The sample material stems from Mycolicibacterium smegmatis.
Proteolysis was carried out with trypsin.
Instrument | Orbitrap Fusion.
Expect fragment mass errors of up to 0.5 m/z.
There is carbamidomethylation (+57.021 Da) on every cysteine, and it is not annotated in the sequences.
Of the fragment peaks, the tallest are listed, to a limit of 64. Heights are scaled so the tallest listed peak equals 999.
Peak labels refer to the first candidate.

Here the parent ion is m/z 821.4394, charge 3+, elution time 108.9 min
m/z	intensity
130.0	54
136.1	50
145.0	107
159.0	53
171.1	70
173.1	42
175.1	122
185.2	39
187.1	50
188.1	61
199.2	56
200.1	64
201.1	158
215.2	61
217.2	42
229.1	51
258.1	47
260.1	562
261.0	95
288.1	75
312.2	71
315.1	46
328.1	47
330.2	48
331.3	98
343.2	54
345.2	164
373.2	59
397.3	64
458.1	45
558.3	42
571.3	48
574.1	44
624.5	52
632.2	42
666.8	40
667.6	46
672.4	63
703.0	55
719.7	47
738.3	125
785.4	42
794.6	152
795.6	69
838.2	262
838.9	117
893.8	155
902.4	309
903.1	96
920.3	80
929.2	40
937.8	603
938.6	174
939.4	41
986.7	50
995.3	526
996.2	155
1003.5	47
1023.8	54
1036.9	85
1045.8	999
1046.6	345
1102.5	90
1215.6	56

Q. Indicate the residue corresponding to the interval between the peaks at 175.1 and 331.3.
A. The spacing of 156.2 matches arginine (R), whose residue mass is 156.1.

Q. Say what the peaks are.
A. 175.1 y1 +R | 331.3 y2 +R | 312.2 y4²⁺ +YE | 738.3 y12²⁺ | 794.6 y13²⁺ +I | 838.2 y14²⁺ +S | 902.4 y15²⁺ +Q | 937.8 y16²⁺ +A | 995.3 y17²⁺ +D | 1045.8 y18²⁺ +T | 1102.5 y19²⁺ +I | 145.0 b2 +SG | 260.1 b3 +D | 373.2 b4 +I | 571.3 b6-H2O | 345.2 a4 | 1036.9 y18-H2O²⁺ or y18-NH3²⁺ | 136.1 Y immonium | 159.0 W immonium

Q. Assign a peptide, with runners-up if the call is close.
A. SGDITDAQSIAAWALLLLYERR
How sure: 99%
Could also be: none found

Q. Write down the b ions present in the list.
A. b2, b3 and b4.

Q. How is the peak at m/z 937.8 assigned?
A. m/z 937.8 corresponds to y16²⁺, i.e. the last 16 residues (AQSIAAWALLLLYERR), charge 2+.

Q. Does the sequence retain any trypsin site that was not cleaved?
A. Yes; the enzyme missed 1, after R21.